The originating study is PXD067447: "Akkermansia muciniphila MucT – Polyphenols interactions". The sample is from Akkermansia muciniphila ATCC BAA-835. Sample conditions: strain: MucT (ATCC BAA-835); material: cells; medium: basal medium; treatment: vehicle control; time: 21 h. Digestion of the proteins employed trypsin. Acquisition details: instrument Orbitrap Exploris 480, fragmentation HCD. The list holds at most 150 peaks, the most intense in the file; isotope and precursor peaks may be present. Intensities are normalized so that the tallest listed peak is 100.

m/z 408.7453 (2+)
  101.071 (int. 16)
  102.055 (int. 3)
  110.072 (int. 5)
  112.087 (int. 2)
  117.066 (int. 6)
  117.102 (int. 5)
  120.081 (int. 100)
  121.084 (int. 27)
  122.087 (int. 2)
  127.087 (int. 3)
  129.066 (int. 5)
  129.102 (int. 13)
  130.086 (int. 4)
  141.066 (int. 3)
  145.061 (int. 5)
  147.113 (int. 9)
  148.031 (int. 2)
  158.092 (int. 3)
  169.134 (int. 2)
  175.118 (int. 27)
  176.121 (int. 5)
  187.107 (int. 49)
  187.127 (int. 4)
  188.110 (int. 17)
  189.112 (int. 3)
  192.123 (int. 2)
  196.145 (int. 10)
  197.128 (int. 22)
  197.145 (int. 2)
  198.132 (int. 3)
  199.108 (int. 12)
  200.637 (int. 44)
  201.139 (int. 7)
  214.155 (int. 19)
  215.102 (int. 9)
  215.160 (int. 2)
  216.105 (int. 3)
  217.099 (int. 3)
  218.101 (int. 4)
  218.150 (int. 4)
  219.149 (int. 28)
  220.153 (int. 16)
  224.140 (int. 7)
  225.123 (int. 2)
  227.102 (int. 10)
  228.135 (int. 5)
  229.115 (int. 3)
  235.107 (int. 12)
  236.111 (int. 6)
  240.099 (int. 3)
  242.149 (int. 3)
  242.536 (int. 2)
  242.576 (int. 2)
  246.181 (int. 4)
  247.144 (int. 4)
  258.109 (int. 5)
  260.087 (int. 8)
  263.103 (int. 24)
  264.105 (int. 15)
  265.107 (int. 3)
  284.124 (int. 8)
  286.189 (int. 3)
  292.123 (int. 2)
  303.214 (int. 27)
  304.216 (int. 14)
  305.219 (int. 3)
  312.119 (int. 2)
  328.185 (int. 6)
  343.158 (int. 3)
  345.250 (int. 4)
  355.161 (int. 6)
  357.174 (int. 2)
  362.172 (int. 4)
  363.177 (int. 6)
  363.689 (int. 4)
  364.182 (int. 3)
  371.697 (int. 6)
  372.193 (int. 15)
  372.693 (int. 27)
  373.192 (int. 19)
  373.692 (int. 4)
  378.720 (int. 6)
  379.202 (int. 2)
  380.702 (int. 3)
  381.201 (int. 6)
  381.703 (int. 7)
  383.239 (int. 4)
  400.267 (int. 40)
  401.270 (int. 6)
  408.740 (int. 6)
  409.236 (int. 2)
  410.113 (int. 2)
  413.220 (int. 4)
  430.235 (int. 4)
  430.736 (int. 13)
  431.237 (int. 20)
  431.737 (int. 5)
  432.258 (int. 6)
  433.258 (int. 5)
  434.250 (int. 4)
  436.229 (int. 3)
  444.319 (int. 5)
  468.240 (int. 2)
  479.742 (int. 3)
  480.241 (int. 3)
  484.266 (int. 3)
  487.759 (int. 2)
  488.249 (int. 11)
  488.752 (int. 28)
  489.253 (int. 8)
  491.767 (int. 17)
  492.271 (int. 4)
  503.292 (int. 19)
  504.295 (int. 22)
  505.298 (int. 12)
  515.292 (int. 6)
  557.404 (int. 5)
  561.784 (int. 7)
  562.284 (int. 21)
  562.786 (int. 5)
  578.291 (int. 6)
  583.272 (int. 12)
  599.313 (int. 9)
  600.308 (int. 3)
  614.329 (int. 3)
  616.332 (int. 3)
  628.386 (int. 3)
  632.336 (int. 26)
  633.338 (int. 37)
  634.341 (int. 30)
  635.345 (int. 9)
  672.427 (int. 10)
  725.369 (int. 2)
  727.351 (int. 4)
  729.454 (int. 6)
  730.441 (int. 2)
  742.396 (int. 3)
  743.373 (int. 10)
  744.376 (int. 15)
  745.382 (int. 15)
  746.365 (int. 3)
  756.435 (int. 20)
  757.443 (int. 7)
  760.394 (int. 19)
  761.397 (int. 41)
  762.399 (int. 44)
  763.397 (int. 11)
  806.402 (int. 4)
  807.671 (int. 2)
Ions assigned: 117.07 = a2; 129.10 = y1-18; 130.09 = y1-17; 145.06 = b2; 147.11 = y1; 246.18 = y2; 260.09 = b3; 345.25 = y3; 355.16 = b4-18; 444.32 = y4; 557.40 = y5; 672.43 = y6; 729.45 = y7
Candidate: SGDLVVVK (prob. 0.90)
Modified residues: none
Chemical formula: C36H65N9O12
Calculated mass: 815.4753 Da
Precursor error: +1.0 ppm
Explained intensity: 6%
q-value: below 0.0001
Organism: Akkermansia muciniphila
Stretches of unproven order: none
Looks chimeric with: VFDVQEAEKR, charge 3, m/z 407.55; its peaks: 175.12 = y1; 247.14 = b2; 303.21 = y2; 362.17 = b3; 432.26 = y3; 503.29 = y4; 632.34 = y5; 760.39 = y6